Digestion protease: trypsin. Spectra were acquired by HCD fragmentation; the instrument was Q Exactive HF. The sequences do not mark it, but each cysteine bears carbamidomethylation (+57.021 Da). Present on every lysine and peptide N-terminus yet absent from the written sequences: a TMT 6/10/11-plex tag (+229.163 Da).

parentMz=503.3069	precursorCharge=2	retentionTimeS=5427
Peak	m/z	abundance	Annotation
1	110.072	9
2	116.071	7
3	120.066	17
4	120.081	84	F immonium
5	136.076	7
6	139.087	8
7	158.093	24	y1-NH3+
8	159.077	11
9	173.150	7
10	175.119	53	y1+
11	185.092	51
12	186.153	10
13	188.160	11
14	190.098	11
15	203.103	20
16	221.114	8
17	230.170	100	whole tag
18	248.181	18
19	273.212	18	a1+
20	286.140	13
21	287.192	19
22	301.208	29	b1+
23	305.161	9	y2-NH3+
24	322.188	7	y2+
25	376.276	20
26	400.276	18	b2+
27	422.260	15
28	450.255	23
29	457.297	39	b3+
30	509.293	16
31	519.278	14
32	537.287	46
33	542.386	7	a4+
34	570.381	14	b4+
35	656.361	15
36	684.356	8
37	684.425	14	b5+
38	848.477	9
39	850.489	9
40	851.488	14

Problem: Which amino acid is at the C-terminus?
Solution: Arginine, symbol R.

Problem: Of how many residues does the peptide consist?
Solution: A total of 7 residues.

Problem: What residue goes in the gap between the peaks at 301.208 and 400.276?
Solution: Difference 99.068, in line with valine (V) (residue mass 99.068).

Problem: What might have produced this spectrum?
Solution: AVGLNFR
Reliability: almost certain

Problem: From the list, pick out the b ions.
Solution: b1, b2, b3, b4 and b5.

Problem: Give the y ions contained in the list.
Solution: y1 and y2.

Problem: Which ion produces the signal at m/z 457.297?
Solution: m/z 457.297 = b3+; the first 3 residues (AVG), charge 1+.